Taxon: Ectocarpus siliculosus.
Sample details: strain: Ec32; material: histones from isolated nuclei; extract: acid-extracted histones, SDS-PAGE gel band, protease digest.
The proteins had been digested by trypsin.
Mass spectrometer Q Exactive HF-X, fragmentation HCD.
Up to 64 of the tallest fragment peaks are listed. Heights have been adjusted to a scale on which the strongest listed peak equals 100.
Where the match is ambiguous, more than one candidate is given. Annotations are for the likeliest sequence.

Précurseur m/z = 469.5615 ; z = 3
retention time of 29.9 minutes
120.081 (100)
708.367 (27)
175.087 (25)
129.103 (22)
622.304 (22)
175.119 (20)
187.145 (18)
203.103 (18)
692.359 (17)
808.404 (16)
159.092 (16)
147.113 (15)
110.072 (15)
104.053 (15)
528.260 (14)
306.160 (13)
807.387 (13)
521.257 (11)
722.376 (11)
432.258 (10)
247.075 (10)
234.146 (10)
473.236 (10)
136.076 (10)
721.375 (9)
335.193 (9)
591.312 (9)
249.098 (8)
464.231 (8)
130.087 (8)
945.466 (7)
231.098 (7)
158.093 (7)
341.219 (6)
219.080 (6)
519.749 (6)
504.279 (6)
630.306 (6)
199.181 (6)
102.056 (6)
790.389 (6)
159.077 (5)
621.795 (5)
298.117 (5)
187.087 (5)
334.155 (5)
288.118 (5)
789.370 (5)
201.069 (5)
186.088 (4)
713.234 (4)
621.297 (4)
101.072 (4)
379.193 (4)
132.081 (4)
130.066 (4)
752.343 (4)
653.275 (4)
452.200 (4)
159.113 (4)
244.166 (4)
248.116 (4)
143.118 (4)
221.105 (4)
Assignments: 147.11 (y1 +K); 234.15 (y2 +S); 335.19 (y3 +T); 464.23 (y4 +E); 521.26 (y5 +G); 622.30 (y6 +T); 721.38 (y7 +V); 808.40 (y8 +S); 945.47 (y9 +H); 473.24 (y9^2); 630.31 (y11^2 +WQ); 334.16 (b2 +FW); 129.10 (y1-H2O); 130.09 (y1-NH3); 159.09 (y3-H2O^2); 790.39 (y8-H2O); 528.26 (y10-H2O^2); 621.30 (y11-H2O^2); 621.80 (y11-NH3^2); 306.16 (a2); 159.08 (int. TG); 203.10 (int. ET-CO); 231.10 (int. ET); 288.12 (int. TGE); 101.07 (imm(Q)); 102.06 (imm(E)); 110.07 (imm(H)); 120.08 (imm(F))
Call: FWQHSVTGETSK (99%)
Mods: none
Elemental formula: C63H91N17O20
Error: +0.0 ppm
Share of listed intensity explained: 56%
Cleavages seen: 11 of 11
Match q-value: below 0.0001
Source protein: WW domain-containing protein (Esi_0036_0141, D8LLF5)
Position in protein: 225-236
Organism: Ectocarpus siliculosus
Neutral mass: 1405.663 Da
Residues whose order the peaks leave open: none